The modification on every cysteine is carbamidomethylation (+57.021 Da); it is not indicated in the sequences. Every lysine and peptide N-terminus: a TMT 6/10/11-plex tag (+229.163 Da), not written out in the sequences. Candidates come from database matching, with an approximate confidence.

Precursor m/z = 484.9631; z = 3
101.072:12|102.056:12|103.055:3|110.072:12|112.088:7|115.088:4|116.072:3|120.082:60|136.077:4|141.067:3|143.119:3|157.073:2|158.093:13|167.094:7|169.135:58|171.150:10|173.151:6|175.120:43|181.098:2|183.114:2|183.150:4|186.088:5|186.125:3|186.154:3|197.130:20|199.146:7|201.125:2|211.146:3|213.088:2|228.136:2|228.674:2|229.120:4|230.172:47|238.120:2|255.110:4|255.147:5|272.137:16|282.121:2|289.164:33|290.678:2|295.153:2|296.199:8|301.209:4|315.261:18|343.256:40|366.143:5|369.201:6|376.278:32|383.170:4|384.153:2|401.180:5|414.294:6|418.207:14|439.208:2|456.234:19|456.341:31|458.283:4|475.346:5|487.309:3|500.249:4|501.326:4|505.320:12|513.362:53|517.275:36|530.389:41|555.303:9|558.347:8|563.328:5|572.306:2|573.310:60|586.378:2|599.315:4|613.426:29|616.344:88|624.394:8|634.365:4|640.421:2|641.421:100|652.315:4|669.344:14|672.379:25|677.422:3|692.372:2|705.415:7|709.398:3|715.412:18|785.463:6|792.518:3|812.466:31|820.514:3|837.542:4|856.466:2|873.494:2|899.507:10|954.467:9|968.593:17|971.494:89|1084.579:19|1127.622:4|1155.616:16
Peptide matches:
#1 ILGQPVVVENR - 70%
#2 LLGQPVVVENR - 30%
Measured neutral mass: 1451.867 Da
Interpreted peaks, assuming the first: 101.072 imm Q, 102.056 imm E, 112.088 imm R-NH3, 158.093 y1-NH3, 175.120 y1, 230.172 whole tag, 272.137 y2-NH3, 289.164 y2, 296.199 int. PVV, 315.261 a1, 343.256 b1, 401.180 y3-NH3, 418.207 y3, 456.341 b2, 500.249 y4-NH3, 513.362 b3, 517.275 y4, 599.315 y5-NH3, 613.426 a4, 616.344 y5, 624.394 b4-NH3, 641.421 b4, 715.412 y6, 812.466 y7, 820.514 b6-NH3, 837.542 b6

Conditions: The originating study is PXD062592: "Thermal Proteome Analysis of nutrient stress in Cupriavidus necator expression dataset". This one is from Cupriavidus necator H16. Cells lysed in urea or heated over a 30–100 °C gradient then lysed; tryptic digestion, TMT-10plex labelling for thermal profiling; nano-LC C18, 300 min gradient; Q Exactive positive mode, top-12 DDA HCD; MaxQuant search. The sample: strain: H16; material: cells. The proteins were cleaved with trypsin. For these measurements the instrument was Q Exactive. Fragment peaks have been charge-reduced to 1+ wherever their charge could be determined.